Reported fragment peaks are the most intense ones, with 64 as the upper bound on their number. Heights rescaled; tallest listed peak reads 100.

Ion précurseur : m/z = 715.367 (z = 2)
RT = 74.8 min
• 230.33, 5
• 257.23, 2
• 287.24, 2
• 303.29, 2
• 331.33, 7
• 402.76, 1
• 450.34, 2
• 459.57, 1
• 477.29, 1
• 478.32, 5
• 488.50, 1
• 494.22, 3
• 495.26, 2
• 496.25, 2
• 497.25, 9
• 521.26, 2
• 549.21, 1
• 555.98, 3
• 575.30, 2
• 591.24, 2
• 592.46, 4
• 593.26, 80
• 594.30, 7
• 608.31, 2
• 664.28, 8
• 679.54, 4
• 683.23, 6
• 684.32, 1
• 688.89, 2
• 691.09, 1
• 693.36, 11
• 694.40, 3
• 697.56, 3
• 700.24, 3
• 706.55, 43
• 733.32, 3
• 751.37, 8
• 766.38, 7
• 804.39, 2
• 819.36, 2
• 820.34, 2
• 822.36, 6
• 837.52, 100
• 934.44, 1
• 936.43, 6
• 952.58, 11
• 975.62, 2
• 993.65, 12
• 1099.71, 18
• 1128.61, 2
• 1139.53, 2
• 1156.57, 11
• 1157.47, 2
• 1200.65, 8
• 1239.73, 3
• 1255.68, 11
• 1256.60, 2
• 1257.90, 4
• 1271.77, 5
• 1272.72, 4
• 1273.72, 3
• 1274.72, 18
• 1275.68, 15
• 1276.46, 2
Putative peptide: [TMT6plex]-TFDASANGYVR - confident
Mods: a TMT 6/10/11-plex tag on the N-terminus; Calculated monoisotopic mass: 1428.7200 Da; Bonds covered: 10 of 10; Source protein: Narbonolide/10-deoxymethynolide synthase PikA1 (PAPYR_8948, A0ABQ8U9J5); Protein positions: 1224-1234; Taxon: Paratrimastix pyriformis; Observed mass: 1428.719 Da
Fragment annotation:
a1	303.29
b1	331.33
b2	478.32
y4	494.22
y5-NH3	591.24
b3	593.26
b3 13C	594.30
y5	608.31
b4	664.28
y6	679.54
precursor-H2O^2	706.55
b5-H2O	733.32
b5	751.37
y7	766.38
y8-NH3	820.34
b6	822.36
y8	837.52
b7	936.43
y9	952.58
b8	993.65
y10	1099.71
a9	1128.61
b9	1156.57
b9 13C	1157.47
b10	1255.68
b10 13C	1256.60

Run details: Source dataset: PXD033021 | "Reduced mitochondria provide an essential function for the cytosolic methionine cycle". Source organism: Paratrimastix pyriformis. Sample details: material: cells; tmt channels: differential centrifugation subcellular fractions (LOPIT). enzyme=trypsin. Which instrument and fragmentation? Orbitrap Fusion and CID. MS2 resolution: low (0.5 m/z tolerance).